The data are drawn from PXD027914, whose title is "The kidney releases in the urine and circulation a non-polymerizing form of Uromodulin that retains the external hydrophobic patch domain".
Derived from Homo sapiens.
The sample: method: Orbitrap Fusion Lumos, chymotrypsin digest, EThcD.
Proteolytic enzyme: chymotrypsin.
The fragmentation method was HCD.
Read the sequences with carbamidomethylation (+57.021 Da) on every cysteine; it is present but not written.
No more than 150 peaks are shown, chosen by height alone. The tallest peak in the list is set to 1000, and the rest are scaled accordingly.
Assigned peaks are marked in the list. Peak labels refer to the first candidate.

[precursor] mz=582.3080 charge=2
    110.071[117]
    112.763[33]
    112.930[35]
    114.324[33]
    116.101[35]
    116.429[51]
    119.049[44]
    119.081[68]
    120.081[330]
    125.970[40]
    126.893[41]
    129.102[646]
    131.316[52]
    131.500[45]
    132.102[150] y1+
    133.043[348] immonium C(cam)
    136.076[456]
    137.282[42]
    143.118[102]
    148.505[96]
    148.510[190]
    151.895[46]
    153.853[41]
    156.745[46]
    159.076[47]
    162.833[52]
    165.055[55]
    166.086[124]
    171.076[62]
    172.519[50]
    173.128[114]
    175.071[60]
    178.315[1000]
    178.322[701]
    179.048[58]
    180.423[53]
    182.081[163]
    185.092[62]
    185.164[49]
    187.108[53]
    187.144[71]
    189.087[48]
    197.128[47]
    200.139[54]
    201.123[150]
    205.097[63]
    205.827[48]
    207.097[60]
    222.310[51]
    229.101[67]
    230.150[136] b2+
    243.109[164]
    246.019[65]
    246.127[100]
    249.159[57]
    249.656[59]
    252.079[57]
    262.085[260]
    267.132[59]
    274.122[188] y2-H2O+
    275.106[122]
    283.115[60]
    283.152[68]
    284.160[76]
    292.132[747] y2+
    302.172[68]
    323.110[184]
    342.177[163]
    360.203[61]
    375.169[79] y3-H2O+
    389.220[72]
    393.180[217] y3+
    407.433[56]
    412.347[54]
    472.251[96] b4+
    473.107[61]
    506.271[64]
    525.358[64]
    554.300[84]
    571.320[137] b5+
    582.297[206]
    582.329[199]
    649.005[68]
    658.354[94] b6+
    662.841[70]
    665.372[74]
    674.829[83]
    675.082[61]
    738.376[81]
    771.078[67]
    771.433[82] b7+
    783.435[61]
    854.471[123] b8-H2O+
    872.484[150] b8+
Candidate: TKNQVSLTCL
Assignment confidence: 99%
Lower-ranked matches: -
Modified residues: only the fixed ones
Monoisotopic mass: 1162.6016 Da
Intensity explained: 22%
Backbone bonds with an ion: 7 of 9
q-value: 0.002